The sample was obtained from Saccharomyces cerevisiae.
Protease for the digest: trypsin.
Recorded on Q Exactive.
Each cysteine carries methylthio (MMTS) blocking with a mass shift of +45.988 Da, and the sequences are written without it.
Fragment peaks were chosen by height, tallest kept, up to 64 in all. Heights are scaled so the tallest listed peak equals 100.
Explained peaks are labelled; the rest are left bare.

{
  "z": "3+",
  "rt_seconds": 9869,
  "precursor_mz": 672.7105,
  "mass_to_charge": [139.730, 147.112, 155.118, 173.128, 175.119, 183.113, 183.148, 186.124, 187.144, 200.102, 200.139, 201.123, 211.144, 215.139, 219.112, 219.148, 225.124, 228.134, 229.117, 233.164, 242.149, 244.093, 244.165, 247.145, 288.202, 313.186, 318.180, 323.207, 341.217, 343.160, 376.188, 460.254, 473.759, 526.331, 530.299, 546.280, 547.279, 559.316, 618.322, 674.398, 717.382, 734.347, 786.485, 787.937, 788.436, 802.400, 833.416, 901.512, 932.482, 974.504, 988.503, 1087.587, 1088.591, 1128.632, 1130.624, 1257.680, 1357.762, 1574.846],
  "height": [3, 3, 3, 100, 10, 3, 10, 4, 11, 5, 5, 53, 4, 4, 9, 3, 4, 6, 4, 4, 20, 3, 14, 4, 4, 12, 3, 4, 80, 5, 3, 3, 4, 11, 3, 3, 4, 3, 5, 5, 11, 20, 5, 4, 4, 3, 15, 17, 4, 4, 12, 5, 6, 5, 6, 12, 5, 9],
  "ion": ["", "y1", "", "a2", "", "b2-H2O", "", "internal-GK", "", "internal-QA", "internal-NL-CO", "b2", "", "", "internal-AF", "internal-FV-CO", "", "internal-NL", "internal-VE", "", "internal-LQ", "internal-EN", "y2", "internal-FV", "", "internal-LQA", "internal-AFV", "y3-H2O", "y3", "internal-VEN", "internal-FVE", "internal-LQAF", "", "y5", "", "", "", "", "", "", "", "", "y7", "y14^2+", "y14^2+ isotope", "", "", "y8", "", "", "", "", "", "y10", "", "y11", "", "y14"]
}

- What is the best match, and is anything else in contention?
  TVLQAFVENLDIFGKPPK (confidence 0.99)

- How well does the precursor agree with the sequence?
  With a calculated m/z of 672.7103, the error comes to +0.3 ppm.

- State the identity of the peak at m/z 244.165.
  m/z 244.165 is y2: the last 2 residues (PK), charge 1+.